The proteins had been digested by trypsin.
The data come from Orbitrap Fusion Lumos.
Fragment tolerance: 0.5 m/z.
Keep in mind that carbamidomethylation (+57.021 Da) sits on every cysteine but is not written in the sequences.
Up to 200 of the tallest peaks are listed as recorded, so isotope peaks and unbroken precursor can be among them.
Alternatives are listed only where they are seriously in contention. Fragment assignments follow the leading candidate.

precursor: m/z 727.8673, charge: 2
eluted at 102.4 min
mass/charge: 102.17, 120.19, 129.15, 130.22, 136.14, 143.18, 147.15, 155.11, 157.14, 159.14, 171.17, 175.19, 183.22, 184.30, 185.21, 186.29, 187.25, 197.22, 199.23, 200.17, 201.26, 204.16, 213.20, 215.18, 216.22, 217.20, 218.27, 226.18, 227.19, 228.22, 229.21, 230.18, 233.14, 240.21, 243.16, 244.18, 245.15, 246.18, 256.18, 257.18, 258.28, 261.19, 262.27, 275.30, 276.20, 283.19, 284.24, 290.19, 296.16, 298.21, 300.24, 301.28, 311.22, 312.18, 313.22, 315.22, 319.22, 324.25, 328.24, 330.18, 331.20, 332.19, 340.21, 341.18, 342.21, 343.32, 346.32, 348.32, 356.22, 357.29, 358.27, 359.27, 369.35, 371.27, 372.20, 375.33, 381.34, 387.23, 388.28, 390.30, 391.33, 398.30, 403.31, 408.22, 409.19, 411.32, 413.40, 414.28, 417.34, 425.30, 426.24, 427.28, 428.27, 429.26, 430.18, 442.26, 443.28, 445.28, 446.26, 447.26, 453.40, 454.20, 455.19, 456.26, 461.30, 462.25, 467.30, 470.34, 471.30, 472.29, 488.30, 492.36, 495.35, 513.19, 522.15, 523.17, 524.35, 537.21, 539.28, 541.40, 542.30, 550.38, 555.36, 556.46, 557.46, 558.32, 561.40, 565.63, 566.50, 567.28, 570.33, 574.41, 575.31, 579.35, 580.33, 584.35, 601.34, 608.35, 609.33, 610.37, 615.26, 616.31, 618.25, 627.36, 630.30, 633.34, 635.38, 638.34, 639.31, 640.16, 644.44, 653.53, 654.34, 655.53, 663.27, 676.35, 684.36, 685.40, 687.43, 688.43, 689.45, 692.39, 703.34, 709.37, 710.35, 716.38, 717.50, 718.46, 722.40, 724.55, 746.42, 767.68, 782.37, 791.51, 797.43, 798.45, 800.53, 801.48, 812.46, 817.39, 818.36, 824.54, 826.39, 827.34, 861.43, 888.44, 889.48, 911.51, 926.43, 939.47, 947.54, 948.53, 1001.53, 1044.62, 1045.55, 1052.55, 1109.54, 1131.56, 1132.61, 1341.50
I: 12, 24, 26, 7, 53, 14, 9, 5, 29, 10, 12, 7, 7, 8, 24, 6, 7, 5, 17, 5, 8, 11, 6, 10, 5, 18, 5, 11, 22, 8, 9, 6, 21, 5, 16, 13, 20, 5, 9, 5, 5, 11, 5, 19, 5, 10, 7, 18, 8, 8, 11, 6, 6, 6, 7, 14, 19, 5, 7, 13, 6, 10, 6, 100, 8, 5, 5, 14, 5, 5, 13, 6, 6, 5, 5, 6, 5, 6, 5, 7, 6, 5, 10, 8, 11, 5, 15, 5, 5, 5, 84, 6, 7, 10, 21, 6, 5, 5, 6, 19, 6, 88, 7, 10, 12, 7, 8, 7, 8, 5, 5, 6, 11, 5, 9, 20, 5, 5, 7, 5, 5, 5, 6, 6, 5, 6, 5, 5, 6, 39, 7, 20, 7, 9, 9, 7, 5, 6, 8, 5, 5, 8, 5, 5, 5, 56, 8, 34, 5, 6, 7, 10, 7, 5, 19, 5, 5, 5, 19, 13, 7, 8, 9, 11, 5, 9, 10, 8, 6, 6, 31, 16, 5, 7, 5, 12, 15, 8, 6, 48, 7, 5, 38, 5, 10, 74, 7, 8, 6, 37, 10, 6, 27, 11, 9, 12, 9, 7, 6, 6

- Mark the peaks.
  y1 +K: 147.15
y2 +G: 204.16
y3 +D: 319.22
y4 +Q: 447.26
y5 +W: 633.34
y6 +I: 746.42
y7 +A: 817.39
y7²⁺: 409.19
y8 +A: 888.44
y9 +L: 1001.53
b2 +(-17.03)-QD: 227.19
b3 +N: 341.18
b4 +L: 454.20
b5 +L: 567.28
b6 +A: 638.34
b7 +A: 709.37
y1-H2O: 129.15
y4-H2O: 429.26
y4-NH3: 430.18
y5-NH3: 616.31
b7-NH3: 692.39
a3: 313.22
a4: 426.24
a5: 539.28
immonium W: 159.14
b4 isotope: 455.19
b6 isotope: 639.31
b7 isotope: 710.35
y7 isotope: 818.36
y8 isotope: 889.48

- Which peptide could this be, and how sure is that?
  (-17.03)-QDNLLAAIWQDGK
Estimated confidence: 99%

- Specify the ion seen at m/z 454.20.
  m/z: 454.20 | Ion: b4 | Description: the first 4 residues (QDNL), charge 1+

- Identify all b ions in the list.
  b2, b3, b4, b5, b6 and b7.

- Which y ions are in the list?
  y1, y2, y3, y4, y5, y6, y7, y8 and y9.